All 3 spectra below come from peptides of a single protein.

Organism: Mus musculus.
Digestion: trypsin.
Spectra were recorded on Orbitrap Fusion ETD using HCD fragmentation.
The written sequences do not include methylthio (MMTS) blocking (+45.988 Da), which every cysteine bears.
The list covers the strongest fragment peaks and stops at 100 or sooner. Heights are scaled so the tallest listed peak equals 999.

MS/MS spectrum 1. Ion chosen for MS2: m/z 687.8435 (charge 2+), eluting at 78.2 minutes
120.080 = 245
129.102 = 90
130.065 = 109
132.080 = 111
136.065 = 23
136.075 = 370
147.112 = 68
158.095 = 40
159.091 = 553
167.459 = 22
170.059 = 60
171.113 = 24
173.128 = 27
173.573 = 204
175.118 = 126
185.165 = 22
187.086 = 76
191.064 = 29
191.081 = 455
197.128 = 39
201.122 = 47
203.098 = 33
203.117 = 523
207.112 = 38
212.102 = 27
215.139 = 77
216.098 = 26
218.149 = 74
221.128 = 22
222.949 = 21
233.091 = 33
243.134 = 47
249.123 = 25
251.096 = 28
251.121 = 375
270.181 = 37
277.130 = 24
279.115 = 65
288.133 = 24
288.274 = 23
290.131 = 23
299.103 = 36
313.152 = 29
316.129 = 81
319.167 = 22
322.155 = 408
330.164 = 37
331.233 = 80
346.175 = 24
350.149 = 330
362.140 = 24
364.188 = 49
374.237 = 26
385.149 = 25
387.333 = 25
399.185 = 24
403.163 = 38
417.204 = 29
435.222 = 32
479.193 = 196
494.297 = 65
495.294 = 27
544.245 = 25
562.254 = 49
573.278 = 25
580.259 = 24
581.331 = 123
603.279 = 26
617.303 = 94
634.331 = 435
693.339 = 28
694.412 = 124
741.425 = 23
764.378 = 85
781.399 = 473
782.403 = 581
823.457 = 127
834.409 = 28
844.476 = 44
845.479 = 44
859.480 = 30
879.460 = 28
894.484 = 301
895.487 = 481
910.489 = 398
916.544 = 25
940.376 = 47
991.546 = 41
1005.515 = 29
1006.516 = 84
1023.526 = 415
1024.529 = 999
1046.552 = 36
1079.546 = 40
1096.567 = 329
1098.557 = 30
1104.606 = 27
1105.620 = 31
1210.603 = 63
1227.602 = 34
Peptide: FMWSEISYLAK 99%
Peak identities: F immonium 120.080, y1-H2O 129.102, Y immonium 136.075, y1 147.112, W immonium 159.091, y2-NH3 201.122, y2 218.149, a2 251.121, b2 279.115, int SEI 330.164, y3 331.233, int ISY-H2O 346.175, int ISY 364.188, int WSE-H2O 385.149, int WSE 403.163, int SYLA 435.222, y4 494.297, y5 581.331, y6 694.412, y7 823.457, y8 910.489, y9-NH3 1079.546, y9 1096.567, y10 1227.602
Likely also present: YWEIFPNTFR, charge 2, m/z 686.84; its peaks: y1 175.118, b2 350.149, b3 479.193, y5 634.331, y6 781.399, y7 894.484, y8 1023.526

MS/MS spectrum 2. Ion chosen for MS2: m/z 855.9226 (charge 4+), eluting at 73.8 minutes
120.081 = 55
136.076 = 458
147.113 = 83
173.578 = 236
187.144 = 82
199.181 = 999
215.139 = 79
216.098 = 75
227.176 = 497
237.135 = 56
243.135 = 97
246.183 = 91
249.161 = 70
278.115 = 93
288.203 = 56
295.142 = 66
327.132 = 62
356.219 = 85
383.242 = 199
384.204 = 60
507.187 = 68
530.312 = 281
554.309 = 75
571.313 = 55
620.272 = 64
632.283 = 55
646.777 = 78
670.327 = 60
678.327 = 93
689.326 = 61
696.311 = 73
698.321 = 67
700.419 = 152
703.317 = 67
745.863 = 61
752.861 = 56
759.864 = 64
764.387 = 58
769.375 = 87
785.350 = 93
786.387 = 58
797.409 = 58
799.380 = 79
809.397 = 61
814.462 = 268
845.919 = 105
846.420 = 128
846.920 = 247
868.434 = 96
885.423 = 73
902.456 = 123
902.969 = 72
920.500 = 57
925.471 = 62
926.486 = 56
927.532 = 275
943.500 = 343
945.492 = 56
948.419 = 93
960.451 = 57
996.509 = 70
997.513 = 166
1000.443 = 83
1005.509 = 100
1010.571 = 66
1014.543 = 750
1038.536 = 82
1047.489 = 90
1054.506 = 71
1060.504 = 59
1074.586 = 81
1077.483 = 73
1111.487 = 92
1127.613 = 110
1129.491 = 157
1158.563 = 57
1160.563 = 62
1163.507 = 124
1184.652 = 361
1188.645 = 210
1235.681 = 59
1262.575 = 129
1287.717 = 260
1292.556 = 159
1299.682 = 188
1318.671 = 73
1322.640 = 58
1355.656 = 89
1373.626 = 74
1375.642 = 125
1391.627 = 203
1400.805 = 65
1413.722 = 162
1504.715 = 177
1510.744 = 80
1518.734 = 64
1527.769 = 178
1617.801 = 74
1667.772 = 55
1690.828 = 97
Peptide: ILESQSSSSHLADYVLYNNDGLAENGIFHVK 99%
Peak identities: F immonium 120.081, Y immonium 136.076, y1 147.113, a2 199.181, y5 3+ 215.139, int SQ 216.098, b2 227.176, int HV 237.135, int LE 243.135, y2 246.183, int YN 278.115, b3 356.219, y3 383.242, int FHV 384.204, int YNND 507.187, y4 530.312, b5 571.313, b13 2+ 678.327, y6 700.419, b14 2+ 759.864, y14 2+ 764.387, b15 2+ 809.397, y7 814.462, y15 2+ 845.919, y15 2+ isotope 846.420, y15 2+ 2nd isotope 846.920, y16 2+ 902.456, y8-NH3 926.486, y8 943.500, y9-NH3 997.513, y9 1014.543, y11 1184.652, y12 1299.682, b13 1355.656, y13 1413.722, y14-NH3 1510.744, b14 1518.734, y14 1527.769, b15 1617.801, y15 1690.828

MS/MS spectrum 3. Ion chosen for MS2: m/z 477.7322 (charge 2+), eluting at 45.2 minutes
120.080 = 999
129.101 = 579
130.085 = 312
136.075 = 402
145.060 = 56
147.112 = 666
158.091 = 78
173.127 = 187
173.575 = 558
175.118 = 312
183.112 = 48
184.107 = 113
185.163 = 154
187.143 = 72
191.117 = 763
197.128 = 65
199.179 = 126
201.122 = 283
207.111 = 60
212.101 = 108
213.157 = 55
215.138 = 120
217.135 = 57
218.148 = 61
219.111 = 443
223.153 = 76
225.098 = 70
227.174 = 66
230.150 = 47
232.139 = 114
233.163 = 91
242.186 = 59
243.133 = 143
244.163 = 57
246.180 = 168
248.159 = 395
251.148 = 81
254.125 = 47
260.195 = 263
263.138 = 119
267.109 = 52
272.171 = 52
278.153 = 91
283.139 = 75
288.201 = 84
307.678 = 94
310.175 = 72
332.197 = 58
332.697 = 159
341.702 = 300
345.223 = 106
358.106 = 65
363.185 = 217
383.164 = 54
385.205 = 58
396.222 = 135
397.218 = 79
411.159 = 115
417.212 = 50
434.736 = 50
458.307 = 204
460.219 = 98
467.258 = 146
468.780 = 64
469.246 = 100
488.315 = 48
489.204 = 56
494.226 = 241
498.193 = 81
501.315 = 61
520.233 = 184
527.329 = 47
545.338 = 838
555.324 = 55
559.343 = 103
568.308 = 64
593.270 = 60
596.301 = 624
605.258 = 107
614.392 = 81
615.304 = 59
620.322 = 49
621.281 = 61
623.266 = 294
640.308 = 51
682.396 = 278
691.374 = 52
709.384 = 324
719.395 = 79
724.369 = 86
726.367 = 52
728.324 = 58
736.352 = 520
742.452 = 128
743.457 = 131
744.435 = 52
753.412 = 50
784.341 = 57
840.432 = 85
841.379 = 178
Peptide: AFLEMDTK 99%
Peak identities: F immonium 120.080, y1-H2O 129.101, y1-NH3 130.085, y1 147.112, a2 191.117, b2 219.111, y2-H2O 230.150, y2 248.159, b3 332.197, y3 363.185, y4 494.226, y5-H2O 605.258, y5 623.266, y6 736.352

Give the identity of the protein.
Alpha-mannosidase 2 (Man2a1, P27046).

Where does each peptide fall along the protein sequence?
FMWSEISYLAK (210-220), AFLEMDTK (620-627), ILESQSSSSHLADYVLYNNDGLAENGIFHVK (720-750).

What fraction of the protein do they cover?
Out of 1150 residues, 50; that is 4%.